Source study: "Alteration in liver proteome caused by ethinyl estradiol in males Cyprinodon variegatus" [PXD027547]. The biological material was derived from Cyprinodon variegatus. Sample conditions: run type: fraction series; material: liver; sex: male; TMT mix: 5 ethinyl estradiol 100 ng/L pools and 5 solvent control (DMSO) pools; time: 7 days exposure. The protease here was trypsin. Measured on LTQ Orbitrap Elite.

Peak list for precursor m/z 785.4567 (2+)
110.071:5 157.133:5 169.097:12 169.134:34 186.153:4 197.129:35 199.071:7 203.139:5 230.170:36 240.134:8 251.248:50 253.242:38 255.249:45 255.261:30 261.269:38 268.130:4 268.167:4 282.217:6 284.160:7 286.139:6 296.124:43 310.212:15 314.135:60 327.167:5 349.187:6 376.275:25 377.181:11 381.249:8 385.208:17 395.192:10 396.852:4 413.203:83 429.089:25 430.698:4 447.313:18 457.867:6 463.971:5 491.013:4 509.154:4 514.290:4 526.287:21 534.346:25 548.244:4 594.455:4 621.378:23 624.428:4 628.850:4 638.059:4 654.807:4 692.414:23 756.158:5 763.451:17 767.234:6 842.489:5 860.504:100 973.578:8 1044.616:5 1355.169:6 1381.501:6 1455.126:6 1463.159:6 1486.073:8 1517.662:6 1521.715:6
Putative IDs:
  (+42.01)-SSPVIALPAASSAK(+229.16)	secure
Mods: acetylation on the N-terminus and a TMT 6/10/11-plex tag on K14 | Formula: C67[13C]4H121N16[15N]O22 | Calculated monoisotopic mass: 1568.8977 Da | Mass error: +0.8 ppm | Share of listed intensity explained: 62% | Bonds covered: 10 of 13 | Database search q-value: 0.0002 | Protein: Si:ch211-103n10.5 (A0A3Q2CTK4) | Protein positions: 2-15 | Precursor neutral mass: 1568.899 Da | Residues whose order the peaks leave open: S1-P3, A6-L7
Assigned peaks: 169.097 internal PA | 169.134 internal PV-CO | 197.129 internal PV | 199.071 b(2)-H2O | 230.170 whole tag | 240.134 internal PAA | 284.160 internal SPV | 286.139 a(3) | 296.124 b(3)-H2O | 310.212 internal PVI | 314.135 b(3) | 327.167 internal PAAS | 376.275 y(1) | 381.249 internal PVIA | 385.208 a(4) | 395.192 b(4)-H2O | 413.203 b(4) | 447.313 y(2) | 526.287 b(5) | 534.346 y(3) | 621.378 y(4) | 692.414 y(5) | 763.451 y(6) | 842.489 y(7)-H2O | 860.504 y(7) | 1044.616 y(9)